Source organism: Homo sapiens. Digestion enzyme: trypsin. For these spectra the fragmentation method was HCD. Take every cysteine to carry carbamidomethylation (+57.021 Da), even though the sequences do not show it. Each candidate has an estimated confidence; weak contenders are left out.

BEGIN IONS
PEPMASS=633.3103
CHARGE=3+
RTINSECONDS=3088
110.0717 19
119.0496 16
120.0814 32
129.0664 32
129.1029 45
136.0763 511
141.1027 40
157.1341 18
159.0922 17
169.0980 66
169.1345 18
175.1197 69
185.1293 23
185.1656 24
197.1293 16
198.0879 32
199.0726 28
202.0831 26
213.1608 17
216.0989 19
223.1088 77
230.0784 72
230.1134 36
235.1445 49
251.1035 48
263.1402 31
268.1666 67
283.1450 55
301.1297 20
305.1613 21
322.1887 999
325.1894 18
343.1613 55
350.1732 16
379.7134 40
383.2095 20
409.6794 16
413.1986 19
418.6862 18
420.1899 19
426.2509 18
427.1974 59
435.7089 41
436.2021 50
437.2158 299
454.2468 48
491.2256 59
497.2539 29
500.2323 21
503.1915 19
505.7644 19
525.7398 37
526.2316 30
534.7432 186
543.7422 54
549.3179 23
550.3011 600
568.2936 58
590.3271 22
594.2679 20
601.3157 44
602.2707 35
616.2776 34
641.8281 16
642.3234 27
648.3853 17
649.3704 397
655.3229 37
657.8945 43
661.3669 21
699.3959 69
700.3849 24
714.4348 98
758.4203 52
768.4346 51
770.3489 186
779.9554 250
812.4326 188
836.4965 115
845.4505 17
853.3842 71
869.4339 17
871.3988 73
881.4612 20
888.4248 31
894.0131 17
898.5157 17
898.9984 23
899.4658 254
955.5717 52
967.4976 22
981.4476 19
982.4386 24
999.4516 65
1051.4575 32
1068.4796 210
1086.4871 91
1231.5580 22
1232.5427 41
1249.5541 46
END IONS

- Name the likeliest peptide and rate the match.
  {"APVWNSDTQSYVLN(+0.98)FR": "98%"}

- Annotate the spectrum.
  175.1197 = y_1 | 322.1887 = y_2 | 437.2158 = y_3 | 550.3011 = y_4 | 649.3704 = y_5 | 325.1894 = y_5 2+ | 812.4326 = y_6 | 899.4658 = y_7 | 169.0980 = b_2 | 268.1666 = b_3 | 454.2468 = b_4 | 568.2936 = b_5 | 655.3229 = b_6 | 770.3489 = b_7 | 871.3988 = b_8 | 999.4516 = b_9 | 1086.4871 = b_10 | 1249.5541 = b_11 | 305.1613 = y_2-NH3 | 420.1899 = y_3-NH3 | 881.4612 = y_7-H2O | 853.3842 = b_8-H2O | 981.4476 = b_9-H2O | 982.4386 = b_9-NH3 | 1068.4796 = b_10-H2O | 141.1027 = a_2 | 426.2509 = a_4 | 169.1345 = PV-CO internal | 185.1656 = VL-CO internal | 197.1293 = PV internal | 198.0879 = QS-H2O internal | 202.0831 = NS internal | 213.1608 = VL internal | 216.0989 = QS internal | 223.1088 = SY-CO internal | 230.1134 = TQ internal | 235.1445 = YV-CO internal | 251.1035 = SY internal | 263.1402 = YV internal | 301.1297 = WN internal | 350.1732 = SYV internal | 383.2095 = PVW internal | 497.2539 = PVWN internal | 503.1915 = WNSD internal | 120.0814 = imm(F) | 136.0763 = imm(Y) | 159.0922 = imm(W)

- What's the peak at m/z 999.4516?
  That peak, m/z 999.4516, is b_9: the first 9 residues (APVWNSDTQ), charge 1+.

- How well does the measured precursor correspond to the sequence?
  Calc. m/z 633.3075, error +4.4 ppm.

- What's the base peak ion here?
  That peak, m/z 322.1887, is y_2: the last 2 residues (FR), charge 1+.

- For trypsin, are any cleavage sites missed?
  It has none.